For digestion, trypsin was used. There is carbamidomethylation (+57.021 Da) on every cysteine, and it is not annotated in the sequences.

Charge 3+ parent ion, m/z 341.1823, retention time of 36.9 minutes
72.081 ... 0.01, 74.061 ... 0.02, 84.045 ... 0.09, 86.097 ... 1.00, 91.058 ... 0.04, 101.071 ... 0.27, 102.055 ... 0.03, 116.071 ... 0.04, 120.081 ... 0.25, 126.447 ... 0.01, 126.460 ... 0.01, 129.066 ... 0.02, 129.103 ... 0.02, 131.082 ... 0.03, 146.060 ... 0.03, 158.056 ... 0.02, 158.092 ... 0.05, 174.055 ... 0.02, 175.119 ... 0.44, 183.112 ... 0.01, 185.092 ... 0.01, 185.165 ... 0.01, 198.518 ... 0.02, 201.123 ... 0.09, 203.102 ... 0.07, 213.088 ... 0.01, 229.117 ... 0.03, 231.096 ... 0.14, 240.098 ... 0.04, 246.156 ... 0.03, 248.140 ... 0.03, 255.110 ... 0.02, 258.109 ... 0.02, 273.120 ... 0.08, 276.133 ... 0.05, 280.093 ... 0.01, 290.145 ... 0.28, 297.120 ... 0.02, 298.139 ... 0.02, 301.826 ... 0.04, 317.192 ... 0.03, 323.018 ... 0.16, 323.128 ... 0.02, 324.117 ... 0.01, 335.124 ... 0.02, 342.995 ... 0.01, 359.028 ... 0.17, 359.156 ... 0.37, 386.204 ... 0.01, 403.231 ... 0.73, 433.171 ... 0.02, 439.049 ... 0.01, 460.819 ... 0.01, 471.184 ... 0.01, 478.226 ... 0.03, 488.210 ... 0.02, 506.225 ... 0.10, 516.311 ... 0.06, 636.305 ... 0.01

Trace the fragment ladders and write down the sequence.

The precursor m/z of 341.1823 at charge 3+ translates to a neutral mass of 1020.525 Da.

y series, C-terminal residue first, counted from water plus a proton (19.018):
y1 175.119: +156.101 = R
y2 290.145: +115.026 = D
y3 403.231: +113.086 = L/I
y4 516.311: +113.080 = L/I
Delta mass, final y ion to intact peptide (MH+): 505.22 = an open gap

b-ion ladder, read starting at the N-terminus, from a single proton (1.007):
b2 231.096: +230.089 = tentatively E + T, order unknown
b3 359.156: +128.060 = Q
b4 506.225: +147.069 = F

Reading, N- to C-terminus: [gap 230.089]QFLLDR (unresolved stretches are given as masses). L = Leu or Ile.

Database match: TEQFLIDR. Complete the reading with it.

230.089 Da is TE, whose residues add up to 230.090.
Its calculated mass is 1020.524 Da, and the precursor gives 1020.525.

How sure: very strong
Peak labels:
* 74.061 = a1
* 84.045 = imm. E-H2O
* 86.097 = imm. L/I
* 101.071 = imm. Q
* 102.055 = imm. E
* 120.081 = imm. F
* 158.092 = y1-NH3
* 175.119 = y1
* 201.123 = internal ID-CO
* 203.102 = a2
* 213.088 = b2-H2O
* 229.117 = internal ID
* 231.096 = b2
* 240.098 = internal EQ-H2O
* 248.140 = internal QF-CO
* 258.109 = internal EQ
* 273.120 = y2-NH3
* 276.133 = internal QF
* 290.145 = y2
* 359.156 = b3
* 386.204 = y3-NH3
* 403.231 = y3
* 478.226 = a4
* 488.210 = b4-H2O
* 506.225 = b4
* 516.311 = y4